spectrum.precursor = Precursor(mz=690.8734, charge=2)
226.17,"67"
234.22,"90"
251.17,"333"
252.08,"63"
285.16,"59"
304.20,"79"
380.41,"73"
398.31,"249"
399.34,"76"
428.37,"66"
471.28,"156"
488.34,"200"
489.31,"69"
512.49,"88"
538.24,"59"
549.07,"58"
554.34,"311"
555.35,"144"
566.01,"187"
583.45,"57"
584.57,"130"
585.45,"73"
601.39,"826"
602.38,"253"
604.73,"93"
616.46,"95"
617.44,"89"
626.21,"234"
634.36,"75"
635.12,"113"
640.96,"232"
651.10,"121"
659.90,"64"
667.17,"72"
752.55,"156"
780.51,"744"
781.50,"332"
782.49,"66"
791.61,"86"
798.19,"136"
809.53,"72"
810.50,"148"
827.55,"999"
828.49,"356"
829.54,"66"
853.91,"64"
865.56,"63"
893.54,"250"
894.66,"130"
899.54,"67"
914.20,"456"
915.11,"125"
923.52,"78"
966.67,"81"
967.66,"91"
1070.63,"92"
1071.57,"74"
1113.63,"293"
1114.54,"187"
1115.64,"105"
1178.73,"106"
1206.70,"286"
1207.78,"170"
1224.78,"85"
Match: IHFRPELPSER (near certain)
Calculated mass: 1379.7310 Da
Error: +0.9 ppm
Matched intensity: 66%
Assignments: 827.55 [y7] | 601.39 [y5] | 780.51 [b6] | 828.49 [y7 13C] | 251.17 [b2] | 781.50 [b6 13C] | 554.34 [b4] | 1113.63 [y9-17] | 1206.70 [b10] | 602.38 [y5 13C] | 893.54 [b7] | 398.31 [b3] | 488.34 [y4] | 566.01 [y9^2+] | 1114.54 [y9-17 13C] | 1207.78 [b10 13C] | 471.28 [y4-17] | 810.50 [y7-17] | 555.35 [b4 13C] | 894.66 [b7 13C] | 1178.73 [a10] | 234.22 [b2-17] | 304.20 [y2] | 399.34 [b3 13C] | 380.41 [b3-18] | 809.53 [y7-18] | 489.31 [y4 13C] | 865.56 [a7] | 583.45 [y5-18]

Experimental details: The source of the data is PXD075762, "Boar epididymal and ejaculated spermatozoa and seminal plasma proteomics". The biological material was derived from Sus scrofa domesticus. Sample conditions: strain: Pietrain; material: ejaculated spermatozoa; health: mature fertile; fraction: gel band 3; extract: SDS extraction, SDS-PAGE in-gel tryptic digest. The enzyme used for digestion was trypsin. Setup: LTQ Orbitrap Velos, CID. Fragment tolerance: 0.5 m/z.